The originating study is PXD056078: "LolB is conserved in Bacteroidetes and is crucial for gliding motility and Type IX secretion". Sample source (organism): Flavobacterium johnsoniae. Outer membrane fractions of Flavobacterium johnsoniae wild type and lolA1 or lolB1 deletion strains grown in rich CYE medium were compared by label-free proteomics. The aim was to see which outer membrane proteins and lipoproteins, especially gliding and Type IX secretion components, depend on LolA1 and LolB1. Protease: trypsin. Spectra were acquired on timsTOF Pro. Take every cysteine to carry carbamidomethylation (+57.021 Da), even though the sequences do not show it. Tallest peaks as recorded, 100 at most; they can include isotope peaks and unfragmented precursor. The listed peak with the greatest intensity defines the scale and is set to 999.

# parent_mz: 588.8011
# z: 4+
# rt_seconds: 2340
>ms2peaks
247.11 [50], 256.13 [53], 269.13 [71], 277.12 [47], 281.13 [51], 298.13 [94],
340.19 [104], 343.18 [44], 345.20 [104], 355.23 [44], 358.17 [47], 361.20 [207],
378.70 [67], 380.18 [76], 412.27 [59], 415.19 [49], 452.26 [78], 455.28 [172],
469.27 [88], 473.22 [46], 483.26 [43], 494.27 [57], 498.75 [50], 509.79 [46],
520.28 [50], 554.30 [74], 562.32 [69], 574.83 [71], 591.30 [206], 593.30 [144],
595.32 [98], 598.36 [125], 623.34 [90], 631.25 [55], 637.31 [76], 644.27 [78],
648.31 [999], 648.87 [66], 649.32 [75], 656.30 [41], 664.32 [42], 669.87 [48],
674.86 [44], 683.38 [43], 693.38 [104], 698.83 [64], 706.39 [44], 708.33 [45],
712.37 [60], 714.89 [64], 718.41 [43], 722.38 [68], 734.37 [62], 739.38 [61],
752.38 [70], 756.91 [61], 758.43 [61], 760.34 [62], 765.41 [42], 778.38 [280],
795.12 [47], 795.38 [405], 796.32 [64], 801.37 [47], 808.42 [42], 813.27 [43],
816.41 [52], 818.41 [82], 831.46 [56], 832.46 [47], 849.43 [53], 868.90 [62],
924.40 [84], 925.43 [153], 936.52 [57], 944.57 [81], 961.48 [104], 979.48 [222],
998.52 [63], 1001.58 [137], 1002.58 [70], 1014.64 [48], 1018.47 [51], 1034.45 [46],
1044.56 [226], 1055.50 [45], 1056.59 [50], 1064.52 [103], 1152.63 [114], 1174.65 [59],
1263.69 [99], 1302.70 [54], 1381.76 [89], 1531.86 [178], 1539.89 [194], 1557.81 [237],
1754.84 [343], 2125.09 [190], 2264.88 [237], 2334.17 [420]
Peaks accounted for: 256.13 is b3, 340.19 is internal PEL, 361.20 is y2, 452.26 is b5-H2O, 469.27 is b9(2+), 473.22 is y3-NH3, 591.30 is y4, 598.36 is b6, 648.31 is y5, 649.32 is y5 13C, 708.33 is y11(2+), 714.89 is b13(2+), 752.38 is y19(3+), 795.38 is y6, 868.90 is y14-H2O(2+), 924.40 is y7, 998.52 is y16(2+), 1263.69 is b12-H2O, 1557.81 is b14, 1754.84 is y14
Candidate: PGTTLKPELKSEFEFGTEWR [99%]
Matched intensity: 34% | Bonds covered: 10 of 19 | From protein: TonB-linked outer membrane protein, SusC/RagA family (SAMN05444388_10228, A0A1M5IBV6) | Taxon: Flavobacterium johnsoniae